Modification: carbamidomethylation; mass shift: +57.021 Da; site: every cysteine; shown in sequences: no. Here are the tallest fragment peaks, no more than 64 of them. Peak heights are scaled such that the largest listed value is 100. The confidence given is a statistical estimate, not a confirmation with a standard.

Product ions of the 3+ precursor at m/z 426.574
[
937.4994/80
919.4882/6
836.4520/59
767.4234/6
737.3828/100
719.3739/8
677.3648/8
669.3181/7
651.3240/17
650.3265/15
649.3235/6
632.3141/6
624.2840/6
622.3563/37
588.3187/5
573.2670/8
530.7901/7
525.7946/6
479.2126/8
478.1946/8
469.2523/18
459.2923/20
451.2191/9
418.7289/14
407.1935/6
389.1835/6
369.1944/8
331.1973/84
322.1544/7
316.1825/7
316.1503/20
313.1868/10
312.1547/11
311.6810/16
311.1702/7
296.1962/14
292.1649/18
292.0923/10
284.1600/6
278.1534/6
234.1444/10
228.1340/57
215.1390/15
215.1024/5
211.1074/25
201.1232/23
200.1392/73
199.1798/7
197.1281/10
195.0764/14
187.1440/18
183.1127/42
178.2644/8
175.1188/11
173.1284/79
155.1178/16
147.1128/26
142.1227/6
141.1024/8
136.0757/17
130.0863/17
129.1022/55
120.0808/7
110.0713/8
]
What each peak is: 129.10 is y1-H2O, 130.09 is y1-NH3, 136.08 is immonium Y, 147.11 is y1, 173.13 is internal-TV-CO, 183.11 is internal-TV-H2O, 187.14 is internal-IT-CO, 197.13 is internal-IT-H2O, 200.14 is a2, 201.12 is internal-TV, 211.11 is b2-NH3, 215.10 is internal-VD, 215.14 is internal-IT, 228.13 is b2, 234.14 is y2, 292.16 is internal-YK, 311.68 is y5²⁺, 313.19 is y3-H2O, 316.15 is internal-TVD, 331.20 is y3, 369.19 is y6²⁺, 407.19 is internal-DYK, 418.73 is y7²⁺, 459.29 is y4, 469.25 is y8²⁺, 479.21 is internal-TVDY, 525.79 is y9²⁺, 622.36 is y5, 719.37 is y6-H2O, 737.38 is y6, 836.45 is y7, 919.49 is y8-H2O, 937.50 is y8
ID: LNITVDYKPSK (prob. 0.99)
Modified residues: none
Elemental formula: C58H96N14O18
Backbone bonds with an ion: 9 of 10
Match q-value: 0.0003
Protein match: Serine/threonine-protein kinase YPK2/YKR2 (YPK2, P18961)
Protein positions: 325-335
Measured neutral mass: 1276.700 Da
Stretches of unproven order: L1-N2

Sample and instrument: The sample was taken from Saccharomyces cerevisiae. Recorded for this sample: material: recombinant full-length Sgo1 with condensin holo-complex; treatment: BS3 crosslinking; extract: gel band, GluC then trypsin digest. Digestion of the proteins employed trypsin. The data come from Orbitrap Fusion Lumos.